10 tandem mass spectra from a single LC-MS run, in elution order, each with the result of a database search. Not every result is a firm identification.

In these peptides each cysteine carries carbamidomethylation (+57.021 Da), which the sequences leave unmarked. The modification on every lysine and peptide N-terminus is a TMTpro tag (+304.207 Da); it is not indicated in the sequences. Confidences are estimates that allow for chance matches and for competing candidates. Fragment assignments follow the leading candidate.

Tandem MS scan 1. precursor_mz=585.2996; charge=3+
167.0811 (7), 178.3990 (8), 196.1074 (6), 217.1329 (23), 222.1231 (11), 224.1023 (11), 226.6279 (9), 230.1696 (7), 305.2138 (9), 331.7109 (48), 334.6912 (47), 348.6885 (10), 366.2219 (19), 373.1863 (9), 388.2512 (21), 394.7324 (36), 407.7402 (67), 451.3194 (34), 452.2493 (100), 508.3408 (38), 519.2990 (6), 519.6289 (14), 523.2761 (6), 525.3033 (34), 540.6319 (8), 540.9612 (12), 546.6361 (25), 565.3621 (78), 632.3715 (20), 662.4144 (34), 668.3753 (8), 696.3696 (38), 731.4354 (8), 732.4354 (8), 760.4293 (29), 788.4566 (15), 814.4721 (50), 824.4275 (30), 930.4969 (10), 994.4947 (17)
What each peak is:
ion	m/z
b1	452.2493
y3	565.3621
y4(2+)	331.7109
b3	696.3696
y2	508.3408
y4	662.4144
y1	451.3194
b4	824.4275
b4-CH4SO	760.4293
b3-CH4SO	632.3715
y5-H3PO4(2+)	366.2219
b6-H3PO4	994.4947
int. PFQ	373.1863
whole tag	305.2138
a3	668.3753
y5-H3PO4	731.4354
Match: M(ox)PFQTS(ph)PGGK [90%]; alternatively M(ox)PFQT(ph)SPGGK [10%]
Positional isomers that this scan does not fully resolve.
Modifications: oxidation on M1 and phosphorylation on S6; Residues whose order the peaks leave open: P2-F3, T5-S6

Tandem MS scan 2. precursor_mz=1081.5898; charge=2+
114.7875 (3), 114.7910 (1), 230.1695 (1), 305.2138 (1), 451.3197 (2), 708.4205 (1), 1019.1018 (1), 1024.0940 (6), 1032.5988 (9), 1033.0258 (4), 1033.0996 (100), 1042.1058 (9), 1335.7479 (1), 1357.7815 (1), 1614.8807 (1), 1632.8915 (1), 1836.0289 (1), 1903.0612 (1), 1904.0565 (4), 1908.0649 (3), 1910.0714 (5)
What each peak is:
ion	m/z
prec-H3PO4(2+)	1032.5988
y1	451.3197
y3	708.4205
whole tag	305.2138
Match: S(ph)LSRPSSLIEQEK [20%]; alternatively SLSRPSS(ph)LIEQEK [15%]; alternatively SLS(ph)RPSSLIEQEK [10%]; alternatively SLSRPS(ph)SLIEQEK [10%]
Positional isomers that this scan does not fully resolve.

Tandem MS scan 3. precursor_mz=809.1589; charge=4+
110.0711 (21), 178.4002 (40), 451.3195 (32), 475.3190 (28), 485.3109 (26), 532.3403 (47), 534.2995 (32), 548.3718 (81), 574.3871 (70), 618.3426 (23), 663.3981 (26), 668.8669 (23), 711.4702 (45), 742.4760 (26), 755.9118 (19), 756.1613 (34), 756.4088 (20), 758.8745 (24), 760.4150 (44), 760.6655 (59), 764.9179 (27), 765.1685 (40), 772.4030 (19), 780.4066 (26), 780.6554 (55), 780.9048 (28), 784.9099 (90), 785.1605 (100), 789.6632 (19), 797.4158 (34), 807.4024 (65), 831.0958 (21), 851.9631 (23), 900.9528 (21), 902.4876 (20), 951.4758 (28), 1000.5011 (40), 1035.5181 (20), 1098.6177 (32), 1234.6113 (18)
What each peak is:
ion	m/z
b3	574.3871
y16(2+)	807.4024
y9	1000.5011
b2	475.3190
y15(2+)	758.8745
imm H	110.0711
y11	1234.6113
Match: VAVPT(ph)GPTPLDSTPPGGAPHPLTGQEEAR [35%]; alternatively VAVPTGPT(ph)PLDSTPPGGAPHPLTGQEEAR [20%]
Positional isomers that this scan does not fully resolve.

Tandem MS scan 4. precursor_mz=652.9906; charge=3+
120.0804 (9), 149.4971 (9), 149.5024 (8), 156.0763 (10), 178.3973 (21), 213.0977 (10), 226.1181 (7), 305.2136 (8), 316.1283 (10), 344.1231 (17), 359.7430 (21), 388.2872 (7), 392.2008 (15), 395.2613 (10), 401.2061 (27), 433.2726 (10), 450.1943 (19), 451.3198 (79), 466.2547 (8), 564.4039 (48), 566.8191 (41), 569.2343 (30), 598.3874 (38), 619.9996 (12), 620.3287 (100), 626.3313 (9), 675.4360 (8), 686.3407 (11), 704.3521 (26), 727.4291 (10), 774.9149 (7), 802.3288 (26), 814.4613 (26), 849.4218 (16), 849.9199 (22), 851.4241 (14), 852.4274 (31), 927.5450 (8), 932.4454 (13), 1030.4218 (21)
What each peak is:
ion	m/z
prec-H3PO4(3+)	620.3287
y1	451.3198
y2	598.3874
y4	814.4613
b4	802.3288
b4-H3PO4	704.3521
b6	1030.4218
b6-H3PO4	932.4454
y3	727.4291
b1	433.2726
imm F	120.0804
whole tag	305.2136
y5	927.5450
Match: QS(ph)SDPMLSEFK [55%]; alternatively QSS(ph)DPMLSEFK [45%]
Positional isomers that this scan does not fully resolve.

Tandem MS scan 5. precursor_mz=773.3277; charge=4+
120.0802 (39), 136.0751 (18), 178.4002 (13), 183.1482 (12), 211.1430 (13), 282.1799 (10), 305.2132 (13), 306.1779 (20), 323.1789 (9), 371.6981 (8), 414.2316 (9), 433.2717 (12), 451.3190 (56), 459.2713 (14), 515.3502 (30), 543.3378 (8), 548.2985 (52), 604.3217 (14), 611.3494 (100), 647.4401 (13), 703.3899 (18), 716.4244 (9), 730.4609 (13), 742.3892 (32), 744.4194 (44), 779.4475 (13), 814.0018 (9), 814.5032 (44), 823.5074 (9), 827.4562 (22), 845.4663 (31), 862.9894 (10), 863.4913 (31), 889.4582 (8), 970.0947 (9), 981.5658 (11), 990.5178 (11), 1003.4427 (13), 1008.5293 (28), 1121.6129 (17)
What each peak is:
ion	m/z
y2	611.3494
y1	451.3190
b2	548.2985
b4	744.4194
imm F	120.0802
y3	742.3892
b5	845.4663
b6	1008.5293
b5-H2O	827.4562
y2(2+)	306.1779
imm Y	136.0751
b7	1121.6129
whole tag	305.2132
b1	433.2717
b6-H2O	990.5178
a4	716.4244
y3(2+)	371.6981
y4	889.4582
Match: QDPVTYIS(ph)ET(ph)DEEDDFMCK [99%]
Modifications: phosphorylation on S8 and phosphorylation on T10; Residues whose order the peaks leave open: P3-V4, S8-D15

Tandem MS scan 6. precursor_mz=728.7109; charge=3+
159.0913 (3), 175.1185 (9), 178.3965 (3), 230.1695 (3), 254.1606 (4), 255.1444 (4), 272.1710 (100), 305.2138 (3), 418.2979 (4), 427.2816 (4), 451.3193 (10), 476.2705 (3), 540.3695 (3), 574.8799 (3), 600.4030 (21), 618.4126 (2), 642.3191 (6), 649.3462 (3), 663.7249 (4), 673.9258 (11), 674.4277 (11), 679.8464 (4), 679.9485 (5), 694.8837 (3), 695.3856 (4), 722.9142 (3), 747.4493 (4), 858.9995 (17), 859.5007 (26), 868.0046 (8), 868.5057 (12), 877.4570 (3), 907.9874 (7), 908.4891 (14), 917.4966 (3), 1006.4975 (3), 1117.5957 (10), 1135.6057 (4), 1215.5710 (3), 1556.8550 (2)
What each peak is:
ion	m/z
y2	272.1710
b3-H3PO4	600.4030
b14-H3PO4(2+) 13C	908.4891
y1	175.1185
b14-H3PO4(2+)	907.9874
y6	642.3191
y2-NH3	255.1444
y11-H3PO4	1135.6057
b5-H3PO4(2+)	427.2816
y13-H3PO4(2+) 13C	695.3856
b1	418.2979
y2-H2O	254.1606
b10-H3PO4(2+)	722.9142
whole tag	305.2138
b5(2+)	476.2705
y13-H3PO4(2+)	694.8837
Match: LLS(ph)PRPS(ph)LLTPTGDPR [65%]; alternatively LLS(ph)PRPSLLT(ph)PTGDPR [25%]
Positional isomers that this scan does not fully resolve.

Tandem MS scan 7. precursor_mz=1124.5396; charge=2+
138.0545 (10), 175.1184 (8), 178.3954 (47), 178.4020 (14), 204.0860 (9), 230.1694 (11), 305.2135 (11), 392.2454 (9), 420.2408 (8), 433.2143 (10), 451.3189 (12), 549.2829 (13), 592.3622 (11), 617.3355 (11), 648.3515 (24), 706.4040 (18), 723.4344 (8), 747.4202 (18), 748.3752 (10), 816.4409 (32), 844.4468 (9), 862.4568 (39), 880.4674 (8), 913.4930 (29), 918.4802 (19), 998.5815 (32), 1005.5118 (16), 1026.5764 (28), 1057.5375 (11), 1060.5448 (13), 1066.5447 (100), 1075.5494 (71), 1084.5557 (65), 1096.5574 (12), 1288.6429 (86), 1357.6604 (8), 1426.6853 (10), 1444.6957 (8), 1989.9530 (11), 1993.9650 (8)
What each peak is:
ion	m/z
y12	1288.6429
prec-H3PO4(2+)	1075.5494
b6-H3PO4	862.4568
y9	918.4802
b4	706.4040
y10	1005.5118
y6	617.3355
whole tag	305.2135
b3	592.3622
y4	433.2143
y7	748.3752
b1	392.2454
y13-H3PO4	1357.6604
y14-H3PO4	1444.6957
y1	175.1184
Match: SSLNSS(ph)PWSGLMALGNSR [90%]; alternatively SSLNS(ph)SPWSGLMALGNSR [5%]
Positional isomers that this scan does not fully resolve.
Modifications: phosphorylation on S6; Residues whose order the peaks leave open: S2-L3, S5-S6, P7-W8, G10-L11, A13-L14, G15-S17

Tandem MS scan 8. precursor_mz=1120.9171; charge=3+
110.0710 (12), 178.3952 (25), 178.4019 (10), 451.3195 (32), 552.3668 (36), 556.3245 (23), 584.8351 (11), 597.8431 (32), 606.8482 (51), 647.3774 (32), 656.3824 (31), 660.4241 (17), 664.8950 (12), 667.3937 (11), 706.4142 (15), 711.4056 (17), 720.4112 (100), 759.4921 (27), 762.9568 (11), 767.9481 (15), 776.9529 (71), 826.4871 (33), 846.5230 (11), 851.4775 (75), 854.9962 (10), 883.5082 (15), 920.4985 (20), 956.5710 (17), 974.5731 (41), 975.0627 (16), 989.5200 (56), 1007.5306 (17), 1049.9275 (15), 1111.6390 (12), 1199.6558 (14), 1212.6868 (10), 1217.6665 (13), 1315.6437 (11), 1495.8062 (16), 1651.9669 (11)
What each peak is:
ion	m/z
b10(2+)	720.4112
y5	851.4775
b11(2+)	776.9529
b8(2+)	606.8482
b6	974.5731
y2	552.3668
b12(2+)	826.4871
b8-H2O(2+)	597.8431
b9-H2O(2+)	647.3774
y1	451.3195
b9(2+)	656.3824
b4	759.4921
b7(2+)	556.3245
y6-H3PO4	920.4985
b3	660.4241
y7-H3PO4	1007.5306
b10-H2O(2+)	711.4056
b6-H2O	956.5710
b14(2+)	883.5082
b11-H2O(2+)	767.9481
y9-H3PO4	1217.6665
b7	1111.6390
imm H	110.0710
y3	667.3937
y9	1315.6437
b5	846.5230
b12	1651.9669
b13(2+)	854.9962
b8	1212.6868
Match: ELLVSQHTVQLVGGLS(ph)PLSS(ph)PSDTK [95%]
Modifications: phosphorylation on S16 and phosphorylation on S20; Residues whose order the peaks leave open: E1-L3, L15-S16, P17-S20, P21-S22

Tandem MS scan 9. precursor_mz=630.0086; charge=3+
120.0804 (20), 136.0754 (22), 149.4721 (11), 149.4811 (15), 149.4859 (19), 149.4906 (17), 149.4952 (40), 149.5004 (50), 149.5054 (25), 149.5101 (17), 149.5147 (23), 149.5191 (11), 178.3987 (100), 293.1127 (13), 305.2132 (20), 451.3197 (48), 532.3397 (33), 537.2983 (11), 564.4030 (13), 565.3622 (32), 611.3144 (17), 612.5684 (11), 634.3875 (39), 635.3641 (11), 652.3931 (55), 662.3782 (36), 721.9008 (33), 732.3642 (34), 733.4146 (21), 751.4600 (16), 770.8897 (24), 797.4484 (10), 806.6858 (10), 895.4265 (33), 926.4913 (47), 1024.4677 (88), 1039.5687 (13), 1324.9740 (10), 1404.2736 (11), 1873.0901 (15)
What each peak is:
ion	m/z
b5	1024.4677
y3	652.3931
y1	451.3197
b5-H3PO4	926.4913
b3-H3PO4	634.3875
b3	732.3642
b4	895.4265
y2	565.3622
imm Y	136.0754
whole tag	305.2132
imm F	120.0804
y4	751.4600
int. YE	293.1127
b6-H3PO4	1039.5687
b4-H3PO4	797.4484
Match: S(ph)FLYEIVSNK [99%]
Modifications: phosphorylation on S1; Residues whose order the peaks leave open: S1-L3

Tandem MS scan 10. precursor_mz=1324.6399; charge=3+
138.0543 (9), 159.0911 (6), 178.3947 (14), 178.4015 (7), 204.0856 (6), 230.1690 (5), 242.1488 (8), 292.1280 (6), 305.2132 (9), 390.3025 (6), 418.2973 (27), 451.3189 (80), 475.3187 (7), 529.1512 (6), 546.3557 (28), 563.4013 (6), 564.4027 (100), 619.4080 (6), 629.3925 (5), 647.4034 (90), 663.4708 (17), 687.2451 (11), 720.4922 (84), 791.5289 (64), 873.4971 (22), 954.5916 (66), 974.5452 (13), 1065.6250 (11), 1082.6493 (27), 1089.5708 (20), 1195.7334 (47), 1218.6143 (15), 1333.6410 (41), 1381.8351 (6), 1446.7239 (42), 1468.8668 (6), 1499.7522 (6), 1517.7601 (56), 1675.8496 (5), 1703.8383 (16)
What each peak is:
ion	m/z
y2	564.4027
b4	647.4034
y4	720.4922
y1	451.3189
y6	954.5916
y5	791.5289
b12	1517.7601
y8	1195.7334
b11	1446.7239
b10	1333.6410
b3	546.3557
y7	1082.6493
b1	418.2973
b6	873.4971
b8	1089.5708
y3	663.4708
b13	1703.8383
b9	1218.6143
b7	974.5452
y7-NH3	1065.6250
int. PETDED	687.2451
whole tag	305.2132
int. LQ	242.1488
b2	475.3187
b12-H2O	1499.7522
imm W	159.0911
int. QY	292.1280
a4	619.4080
y10	1381.8351
a1	390.3025
y11	1468.8668
b4-H2O	629.3925
a13	1675.8496
Match: LGATPETDEDLAWDS(ph)DNDSSSSVLQYAGVLK [35%]; alternatively LGATPETDEDLAWDSDNDS(ph)SSSVLQYAGVLK [30%]; alternatively LGATPETDEDLAWDSDNDSS(ph)SSVLQYAGVLK [25%]
Positional isomers that this scan does not fully resolve.

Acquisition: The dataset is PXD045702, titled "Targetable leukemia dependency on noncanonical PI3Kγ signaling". Sample species: Homo sapiens. The peptides come from proteins digested with trypsin. MS/MS on Orbitrap Fusion Lumos, fragmentation by HCD.